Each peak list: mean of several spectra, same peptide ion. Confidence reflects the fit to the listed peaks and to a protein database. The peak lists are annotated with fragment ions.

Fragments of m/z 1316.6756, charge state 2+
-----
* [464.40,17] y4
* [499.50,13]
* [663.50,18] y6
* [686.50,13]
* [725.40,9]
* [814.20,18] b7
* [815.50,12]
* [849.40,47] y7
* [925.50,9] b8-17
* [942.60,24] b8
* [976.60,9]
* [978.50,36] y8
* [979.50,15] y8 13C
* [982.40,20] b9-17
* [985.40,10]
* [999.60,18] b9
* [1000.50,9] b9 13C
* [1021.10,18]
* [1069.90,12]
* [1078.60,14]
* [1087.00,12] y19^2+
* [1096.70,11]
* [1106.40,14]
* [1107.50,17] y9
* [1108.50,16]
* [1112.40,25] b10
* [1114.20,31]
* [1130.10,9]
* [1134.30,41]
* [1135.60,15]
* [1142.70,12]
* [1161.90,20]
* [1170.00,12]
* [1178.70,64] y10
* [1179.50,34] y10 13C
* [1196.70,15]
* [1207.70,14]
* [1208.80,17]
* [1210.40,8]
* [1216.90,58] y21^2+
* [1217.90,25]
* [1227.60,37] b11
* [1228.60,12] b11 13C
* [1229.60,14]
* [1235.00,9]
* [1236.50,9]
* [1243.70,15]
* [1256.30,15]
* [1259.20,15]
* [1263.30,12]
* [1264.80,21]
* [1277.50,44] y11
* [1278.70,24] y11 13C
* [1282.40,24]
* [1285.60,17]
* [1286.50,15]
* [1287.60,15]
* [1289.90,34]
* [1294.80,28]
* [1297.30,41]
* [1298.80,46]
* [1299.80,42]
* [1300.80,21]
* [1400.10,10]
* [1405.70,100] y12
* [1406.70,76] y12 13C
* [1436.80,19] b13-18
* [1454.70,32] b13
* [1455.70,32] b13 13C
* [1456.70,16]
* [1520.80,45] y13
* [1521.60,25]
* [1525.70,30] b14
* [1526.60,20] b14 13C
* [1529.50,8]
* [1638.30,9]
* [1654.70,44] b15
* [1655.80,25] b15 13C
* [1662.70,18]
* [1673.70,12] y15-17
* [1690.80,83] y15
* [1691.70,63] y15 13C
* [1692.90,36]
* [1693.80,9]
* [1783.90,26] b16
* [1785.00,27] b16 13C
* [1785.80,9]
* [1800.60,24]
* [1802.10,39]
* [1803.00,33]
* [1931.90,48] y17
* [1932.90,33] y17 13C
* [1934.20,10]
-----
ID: AEMQQILQGLDKVAEEWAQGIFK
Confidence: 99%
Modified residues: none | Formula: C118H186N30O36S | Theoretical neutral mass: 2631.3367 Da | Share of listed intensity explained: 56% | Bonds covered: 15 of 22 | Source protein: Argininosuccinate lyase (Asl, P20673) | Protein's organism: Rattus norvegicus

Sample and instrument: Taxonomy: Rattus norvegicus. Fragmentation mode: CID. Expect fragment mass errors of up to 0.5 m/z.